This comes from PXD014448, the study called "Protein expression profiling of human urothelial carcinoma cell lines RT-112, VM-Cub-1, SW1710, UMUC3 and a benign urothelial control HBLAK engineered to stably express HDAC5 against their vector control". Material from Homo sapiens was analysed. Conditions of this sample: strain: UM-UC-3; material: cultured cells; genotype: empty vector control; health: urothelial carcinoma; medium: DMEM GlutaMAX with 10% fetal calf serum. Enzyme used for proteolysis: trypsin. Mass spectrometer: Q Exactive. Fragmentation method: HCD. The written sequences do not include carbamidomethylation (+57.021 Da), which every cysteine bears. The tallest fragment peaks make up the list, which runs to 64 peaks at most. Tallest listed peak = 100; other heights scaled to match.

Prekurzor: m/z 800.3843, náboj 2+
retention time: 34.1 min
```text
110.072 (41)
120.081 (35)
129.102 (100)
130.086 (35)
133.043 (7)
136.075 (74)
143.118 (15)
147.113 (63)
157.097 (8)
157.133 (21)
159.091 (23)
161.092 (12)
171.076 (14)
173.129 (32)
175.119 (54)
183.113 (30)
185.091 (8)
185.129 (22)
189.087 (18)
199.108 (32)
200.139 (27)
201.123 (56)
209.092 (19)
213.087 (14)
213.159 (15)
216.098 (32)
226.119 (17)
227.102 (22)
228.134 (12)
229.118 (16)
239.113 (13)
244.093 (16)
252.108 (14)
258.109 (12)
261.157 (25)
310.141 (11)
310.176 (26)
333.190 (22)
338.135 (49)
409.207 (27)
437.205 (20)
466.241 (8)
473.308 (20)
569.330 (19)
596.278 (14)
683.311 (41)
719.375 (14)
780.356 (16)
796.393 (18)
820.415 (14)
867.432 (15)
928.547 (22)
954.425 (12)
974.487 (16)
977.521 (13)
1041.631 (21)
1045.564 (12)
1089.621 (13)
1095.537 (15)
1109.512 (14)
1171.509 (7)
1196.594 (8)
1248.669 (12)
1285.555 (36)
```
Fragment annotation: y1 +K (147.113), y2 +W (333.190), y6 (719.375), y7 +T (820.415), y9 +FQ (1095.537), y10 +T (1196.594), b2 +TS (189.087), b7 (780.356), y1-H2O (129.102), y1-NH3 (130.086), b2-H2O (171.076), b3-H2O (258.109), a2 (161.092), imm. F (120.081), imm. W (159.091)
Assignment: TSSQTFQTGTVEWK [0.95]
Modifications: none
Molecular formula: C70H106N18O25
Mass error: -2.3 ppm
Share of listed intensity explained: 27%
Bond coverage: 7 of 13
From protein: Peptide-N(4)-(N-acetyl-beta-glucosaminyl)asparagine amidase (NGLY1, Q96IV0)
Species: Homo sapiens
Neutral mass: 1598.754 Da